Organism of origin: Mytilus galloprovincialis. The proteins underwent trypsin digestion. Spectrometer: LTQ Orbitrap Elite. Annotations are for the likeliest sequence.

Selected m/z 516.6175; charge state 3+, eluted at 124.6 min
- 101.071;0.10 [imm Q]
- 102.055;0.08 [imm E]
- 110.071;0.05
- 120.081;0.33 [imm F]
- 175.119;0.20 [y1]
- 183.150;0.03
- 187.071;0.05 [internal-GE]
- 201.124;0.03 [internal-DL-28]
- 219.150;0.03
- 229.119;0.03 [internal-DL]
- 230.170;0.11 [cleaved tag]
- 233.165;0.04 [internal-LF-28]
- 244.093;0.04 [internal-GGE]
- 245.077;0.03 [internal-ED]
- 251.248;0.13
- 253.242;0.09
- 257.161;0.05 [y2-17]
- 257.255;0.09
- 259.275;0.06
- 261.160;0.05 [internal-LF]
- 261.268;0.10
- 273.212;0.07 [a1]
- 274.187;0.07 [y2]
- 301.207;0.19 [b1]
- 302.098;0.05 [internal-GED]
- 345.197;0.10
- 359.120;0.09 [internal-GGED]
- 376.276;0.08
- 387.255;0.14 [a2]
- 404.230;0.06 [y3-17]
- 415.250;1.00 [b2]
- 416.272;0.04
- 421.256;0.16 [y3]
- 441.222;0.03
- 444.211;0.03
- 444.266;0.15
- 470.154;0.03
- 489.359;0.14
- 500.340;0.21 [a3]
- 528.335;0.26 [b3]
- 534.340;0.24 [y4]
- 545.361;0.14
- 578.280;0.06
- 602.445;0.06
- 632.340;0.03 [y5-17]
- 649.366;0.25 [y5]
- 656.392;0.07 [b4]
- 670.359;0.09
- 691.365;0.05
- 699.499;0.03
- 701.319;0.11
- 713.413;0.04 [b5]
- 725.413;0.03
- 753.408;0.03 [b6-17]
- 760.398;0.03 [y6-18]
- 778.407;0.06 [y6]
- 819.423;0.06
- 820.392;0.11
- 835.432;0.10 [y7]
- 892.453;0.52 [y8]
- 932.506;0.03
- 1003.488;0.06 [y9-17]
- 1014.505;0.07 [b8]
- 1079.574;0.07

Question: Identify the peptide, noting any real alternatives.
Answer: (tmt)-ANLQGGEDLFVR [almost certain]